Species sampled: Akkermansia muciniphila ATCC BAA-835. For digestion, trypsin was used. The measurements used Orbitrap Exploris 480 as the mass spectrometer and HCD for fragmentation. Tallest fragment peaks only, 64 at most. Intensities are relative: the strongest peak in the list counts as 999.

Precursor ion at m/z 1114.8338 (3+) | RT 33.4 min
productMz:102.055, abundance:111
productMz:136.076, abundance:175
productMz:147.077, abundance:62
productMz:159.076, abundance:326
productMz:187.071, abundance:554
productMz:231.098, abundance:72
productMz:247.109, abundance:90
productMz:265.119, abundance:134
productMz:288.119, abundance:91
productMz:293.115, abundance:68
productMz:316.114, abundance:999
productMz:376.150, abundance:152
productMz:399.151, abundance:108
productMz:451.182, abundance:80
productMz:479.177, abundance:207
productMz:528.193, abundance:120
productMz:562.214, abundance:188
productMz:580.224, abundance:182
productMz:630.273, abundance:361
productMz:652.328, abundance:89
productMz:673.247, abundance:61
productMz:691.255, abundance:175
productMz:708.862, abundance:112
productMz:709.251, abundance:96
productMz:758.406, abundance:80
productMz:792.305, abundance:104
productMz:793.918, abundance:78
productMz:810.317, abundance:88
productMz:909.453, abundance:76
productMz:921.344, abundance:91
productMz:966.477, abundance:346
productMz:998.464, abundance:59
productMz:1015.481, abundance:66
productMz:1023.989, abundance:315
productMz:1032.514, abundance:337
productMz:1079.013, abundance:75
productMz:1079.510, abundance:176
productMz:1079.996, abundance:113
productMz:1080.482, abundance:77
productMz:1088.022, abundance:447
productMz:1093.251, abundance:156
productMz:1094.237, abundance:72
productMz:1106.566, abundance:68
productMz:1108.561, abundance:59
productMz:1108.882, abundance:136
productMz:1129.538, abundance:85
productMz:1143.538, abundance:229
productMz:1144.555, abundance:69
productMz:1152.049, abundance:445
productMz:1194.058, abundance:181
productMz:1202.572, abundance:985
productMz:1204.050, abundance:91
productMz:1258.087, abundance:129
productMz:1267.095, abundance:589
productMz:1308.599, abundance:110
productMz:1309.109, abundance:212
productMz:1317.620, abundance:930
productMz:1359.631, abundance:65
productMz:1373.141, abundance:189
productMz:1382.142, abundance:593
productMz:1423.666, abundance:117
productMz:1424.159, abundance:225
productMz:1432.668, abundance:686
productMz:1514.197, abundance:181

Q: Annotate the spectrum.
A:
Imm-E: 102.055
Imm-Y: 136.076
y1: 147.077
a2: 159.076
b2: 187.071
internal TE: 231.098
internal YT-H2O: 247.109
internal YT: 265.119
a3: 288.119
internal EY: 293.115
b3: 316.114
a4: 451.182
b4: 479.177
b5-H2O: 562.214
b5: 580.224
y6: 630.273
y11++: 652.328
b6-H2O: 691.255
y12++: 708.862
y13++: 758.406
b7-H2O: 792.305
y14++: 793.918
b7: 810.317
y16++: 909.453
b8-H2O: 921.344
y17++: 966.477
y9-NH3: 1015.481
y18++: 1023.989
y9: 1032.514
y19-H2O++: 1079.013
y19-NH3++: 1079.510
y19++: 1088.022
y10-H2O: 1129.538
y20-NH3++: 1143.538
y20++: 1152.049
y21-NH3++: 1194.058
y21++: 1202.572
y22-H2O++: 1258.087
y22++: 1267.095
y23-H2O++: 1308.599
y23-NH3++: 1309.109
y23++: 1317.620
y24-H2O++: 1373.141
y24++: 1382.142
y25-H2O++: 1423.666
y25-NH3++: 1424.159
y25++: 1432.668
y26++: 1514.197

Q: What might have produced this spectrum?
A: DAEYTETETQQDNCQAVIRDFRVPPSSDQ [99%]

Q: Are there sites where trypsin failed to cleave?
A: The enzyme failed to cut after R19 and R22, giving a count of 2.

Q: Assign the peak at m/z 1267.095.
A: m/z 1267.095 is assigned as y22++, that is, the last 22 residues (ETQQDNCQAVIRDFRVPPSSDQ), charge 2+.